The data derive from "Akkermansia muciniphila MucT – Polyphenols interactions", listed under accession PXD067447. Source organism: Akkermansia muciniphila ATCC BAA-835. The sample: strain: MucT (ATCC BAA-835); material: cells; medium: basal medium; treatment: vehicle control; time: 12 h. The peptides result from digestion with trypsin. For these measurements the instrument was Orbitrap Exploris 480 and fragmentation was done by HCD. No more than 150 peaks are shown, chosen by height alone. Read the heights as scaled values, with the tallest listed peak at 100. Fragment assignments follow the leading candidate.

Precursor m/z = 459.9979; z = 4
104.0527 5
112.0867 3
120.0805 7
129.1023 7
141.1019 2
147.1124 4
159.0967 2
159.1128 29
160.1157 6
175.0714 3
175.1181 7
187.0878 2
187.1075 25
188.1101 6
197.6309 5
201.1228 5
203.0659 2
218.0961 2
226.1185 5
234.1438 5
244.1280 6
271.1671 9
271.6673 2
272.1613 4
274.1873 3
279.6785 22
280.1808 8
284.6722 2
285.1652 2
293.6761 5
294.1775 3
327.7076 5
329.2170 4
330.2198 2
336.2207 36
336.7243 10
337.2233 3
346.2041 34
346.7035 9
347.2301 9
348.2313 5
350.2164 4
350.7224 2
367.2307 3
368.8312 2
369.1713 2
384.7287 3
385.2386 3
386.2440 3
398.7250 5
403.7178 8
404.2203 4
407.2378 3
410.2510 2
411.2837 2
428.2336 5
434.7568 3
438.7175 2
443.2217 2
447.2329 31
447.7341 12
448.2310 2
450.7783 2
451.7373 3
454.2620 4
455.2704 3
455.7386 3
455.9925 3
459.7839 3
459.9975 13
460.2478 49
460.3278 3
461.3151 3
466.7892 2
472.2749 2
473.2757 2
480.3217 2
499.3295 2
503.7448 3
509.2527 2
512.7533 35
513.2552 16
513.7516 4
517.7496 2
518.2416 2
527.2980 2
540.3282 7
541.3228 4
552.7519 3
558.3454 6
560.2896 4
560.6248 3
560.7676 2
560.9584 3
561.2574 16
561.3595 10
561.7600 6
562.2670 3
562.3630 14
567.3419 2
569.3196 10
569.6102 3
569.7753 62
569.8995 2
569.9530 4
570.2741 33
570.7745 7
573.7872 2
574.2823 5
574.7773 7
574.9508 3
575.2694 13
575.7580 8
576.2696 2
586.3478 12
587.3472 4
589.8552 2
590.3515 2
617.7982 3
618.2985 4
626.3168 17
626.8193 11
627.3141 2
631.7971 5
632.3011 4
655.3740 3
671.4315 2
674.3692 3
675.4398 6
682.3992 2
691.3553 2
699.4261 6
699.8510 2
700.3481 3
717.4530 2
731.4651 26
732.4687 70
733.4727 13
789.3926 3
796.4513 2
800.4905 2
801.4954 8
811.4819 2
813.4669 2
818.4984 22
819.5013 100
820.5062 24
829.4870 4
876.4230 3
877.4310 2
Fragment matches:
- 175.1181: y1
- 346.2041: y5²⁺
- 403.7178: y6²⁺
- 447.2329: y7²⁺
- 512.7533: y8²⁺
- 569.7753: y9²⁺
- 626.3168: y10²⁺
- 699.8510: y11²⁺
- 586.3478: b5
- 293.6761: b5²⁺
- 699.4261: b6
- 350.2164: b6²⁺
- 813.4669: b7
- 407.2378: b7²⁺
- 573.7872: b10²⁺
- 428.2336: y3-NH3
- 527.2980: y4-NH3
- 674.3692: y5-NH3
- 789.3926: y6-NH3
- 876.4230: y7-NH3
- 438.7175: y7-NH3²⁺
- 503.7448: y8-H2O²⁺
- 560.7676: y9-H2O²⁺
- 561.2574: y9-NH3²⁺
- 617.7982: y10-NH3²⁺
- 569.3196: b5-NH3
- 284.6722: b5-H2O²⁺
- 285.1652: b5-NH3²⁺
- 682.3992: b6-NH3
- 796.4513: b7-NH3
- 398.7250: b7-NH3²⁺
- 671.4315: a6
- 455.7386: precursor-NH3⁴⁺
- 459.9975: precursor⁴⁺
- 104.0527: imm(M)
- 112.0867: imm(R-NH3)
- 120.0805: imm(F)
- 294.1775: b5²⁺ isotope
- 346.7035: y5²⁺ isotope
- 404.2203: y6²⁺ isotope
- 447.7341: y7²⁺ isotope
- 455.9925: precursor-NH3⁴⁺ isotope
- 513.2552: y8²⁺ isotope
- 561.7600: y9-NH3²⁺ isotope
- 562.2670: y9-NH3²⁺ 2nd isotope
- 570.2741: y9²⁺ isotope
- 570.7745: y9²⁺ 2nd isotope
- 587.3472: b5 isotope
- 618.2985: y10-NH3²⁺ isotope
- 626.8193: y10²⁺ isotope
- 700.3481: y11²⁺ isotope
- 877.4310: y7-NH3 isotope
Candidates, best first:
1. KRGPFLNMSDFVNRR (0.99)
Molecular formula: C80H129N27O21S
Precursor error: +2.6 ppm
Neutral mass: 1835.962 Da
Likely also present: VSGLTILSK/2 at m/z 459.29, with y1 147.1124, b2 187.1075, y2 234.1438, b3 244.1280, y3 347.2301, y5 561.3595, y7 731.4651, y8 818.4984